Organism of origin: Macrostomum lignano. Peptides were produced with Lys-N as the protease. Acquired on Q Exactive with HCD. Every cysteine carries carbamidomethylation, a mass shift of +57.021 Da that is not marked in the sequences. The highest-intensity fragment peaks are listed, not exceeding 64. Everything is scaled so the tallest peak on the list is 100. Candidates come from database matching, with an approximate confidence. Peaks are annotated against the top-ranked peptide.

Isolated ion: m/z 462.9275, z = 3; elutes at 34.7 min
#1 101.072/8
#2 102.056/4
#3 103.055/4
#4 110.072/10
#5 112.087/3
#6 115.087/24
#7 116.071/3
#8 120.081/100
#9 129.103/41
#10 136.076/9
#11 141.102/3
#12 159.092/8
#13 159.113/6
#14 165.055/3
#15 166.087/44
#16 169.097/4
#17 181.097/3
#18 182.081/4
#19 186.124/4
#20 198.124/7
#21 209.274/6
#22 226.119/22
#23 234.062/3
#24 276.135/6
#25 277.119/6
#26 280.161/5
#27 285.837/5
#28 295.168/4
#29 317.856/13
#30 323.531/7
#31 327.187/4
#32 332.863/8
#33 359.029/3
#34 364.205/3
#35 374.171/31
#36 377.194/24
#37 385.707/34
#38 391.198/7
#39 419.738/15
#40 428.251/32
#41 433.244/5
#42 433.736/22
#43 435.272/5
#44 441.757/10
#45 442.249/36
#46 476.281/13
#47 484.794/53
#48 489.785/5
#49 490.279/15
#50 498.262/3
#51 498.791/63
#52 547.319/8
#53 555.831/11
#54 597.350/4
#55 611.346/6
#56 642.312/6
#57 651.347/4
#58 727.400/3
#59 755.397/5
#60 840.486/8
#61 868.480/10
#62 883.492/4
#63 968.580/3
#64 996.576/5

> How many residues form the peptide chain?
12 amino acid residues.

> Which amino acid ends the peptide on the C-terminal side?
Phenylalanine, written F.

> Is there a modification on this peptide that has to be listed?
None.

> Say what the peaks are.
y_1 166.087, y_3 391.198, b_2 186.124, b_7(2+) 385.707, b_8 883.492, b_8(2+) 442.249, b_9 996.576, b_9(2+) 498.791, b_10(2+) 547.319, b_11(2+) 611.346, y_2-H2O 276.135, y_2-NH3 277.119, y_3-NH3 374.171, b_2-NH3 169.097, b_7-NH3(2+) 377.194, b_8-H2O(2+) 433.244, b_8-NH3(2+) 433.736, b_9-H2O(2+) 489.785, b_9-NH3(2+) 490.279, a_9 968.580, internal-PQ-CO 198.124, internal-PQ 226.119, internal-GFHR 498.262, Q immonium 101.072, H immonium 110.072, R-NH3 immonium 112.087, F immonium 120.081

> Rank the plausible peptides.
KGSGFHRIIPQF
Certainty: almost certain, 99%

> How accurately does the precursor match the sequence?
Since the calculated m/z is 462.9262, the error works out to +2.8 ppm.

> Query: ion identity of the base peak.
The peak at m/z 120.081 is the ion F immonium, which here means the immonium ion of phenylalanine.

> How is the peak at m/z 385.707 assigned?
It is b_7(2+) at m/z 385.707: the first 7 residues (KGSGFHR), charge 2+.